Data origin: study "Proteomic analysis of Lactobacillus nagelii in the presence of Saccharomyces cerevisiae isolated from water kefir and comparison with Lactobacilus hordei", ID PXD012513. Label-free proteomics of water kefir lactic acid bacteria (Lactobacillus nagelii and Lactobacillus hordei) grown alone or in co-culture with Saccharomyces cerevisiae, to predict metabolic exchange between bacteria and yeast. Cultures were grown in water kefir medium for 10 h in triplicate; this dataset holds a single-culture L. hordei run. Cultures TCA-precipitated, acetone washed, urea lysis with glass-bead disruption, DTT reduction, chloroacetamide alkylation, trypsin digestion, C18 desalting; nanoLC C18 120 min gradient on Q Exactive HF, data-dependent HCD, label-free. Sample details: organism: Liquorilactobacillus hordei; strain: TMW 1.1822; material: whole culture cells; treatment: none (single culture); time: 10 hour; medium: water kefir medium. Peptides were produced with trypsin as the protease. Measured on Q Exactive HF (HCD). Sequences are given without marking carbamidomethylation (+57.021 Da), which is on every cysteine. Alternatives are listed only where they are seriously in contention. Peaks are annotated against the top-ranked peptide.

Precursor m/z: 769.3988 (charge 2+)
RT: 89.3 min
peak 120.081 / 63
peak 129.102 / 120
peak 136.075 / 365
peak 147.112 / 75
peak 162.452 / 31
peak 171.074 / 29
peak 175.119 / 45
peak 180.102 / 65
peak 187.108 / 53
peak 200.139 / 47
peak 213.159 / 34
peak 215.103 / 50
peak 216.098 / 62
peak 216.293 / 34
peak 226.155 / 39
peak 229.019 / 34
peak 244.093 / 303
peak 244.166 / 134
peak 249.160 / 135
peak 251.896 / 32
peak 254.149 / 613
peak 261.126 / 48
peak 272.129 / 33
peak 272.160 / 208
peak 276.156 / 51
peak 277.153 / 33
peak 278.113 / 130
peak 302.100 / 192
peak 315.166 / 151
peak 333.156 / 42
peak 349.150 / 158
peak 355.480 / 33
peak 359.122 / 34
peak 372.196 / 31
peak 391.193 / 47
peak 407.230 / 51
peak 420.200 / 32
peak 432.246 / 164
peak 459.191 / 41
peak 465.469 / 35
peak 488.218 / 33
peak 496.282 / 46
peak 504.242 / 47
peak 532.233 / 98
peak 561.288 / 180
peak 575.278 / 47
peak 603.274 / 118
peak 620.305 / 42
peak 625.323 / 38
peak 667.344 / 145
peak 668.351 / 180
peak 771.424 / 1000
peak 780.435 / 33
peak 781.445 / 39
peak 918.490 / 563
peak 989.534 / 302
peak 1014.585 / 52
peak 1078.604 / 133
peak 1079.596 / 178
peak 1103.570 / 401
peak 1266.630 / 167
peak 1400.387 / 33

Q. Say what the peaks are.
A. imm(F) at 120.08, y1-H2O at 129.10, imm(Y) at 136.08, y1 at 147.11, a3 at 244.17, int LY-CO at 249.16, b3-H2O at 254.15, b3 at 272.16, y2 at 276.16, int LY at 277.15, int YN at 278.11, int NAF at 333.16, int YNA at 349.15, y4 at 432.25, b5-NH3 at 532.23, y5 at 561.29, b6-NH3 at 603.27, b6 at 620.31, int PIEGVE at 625.32, y7 at 771.42, y8 at 918.49, y9 at 989.53, y10 at 1103.57, y11 at 1266.63

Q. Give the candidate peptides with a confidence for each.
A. ASLYNAFPIEGVEK
How sure: confident

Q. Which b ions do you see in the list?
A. b3 and b6.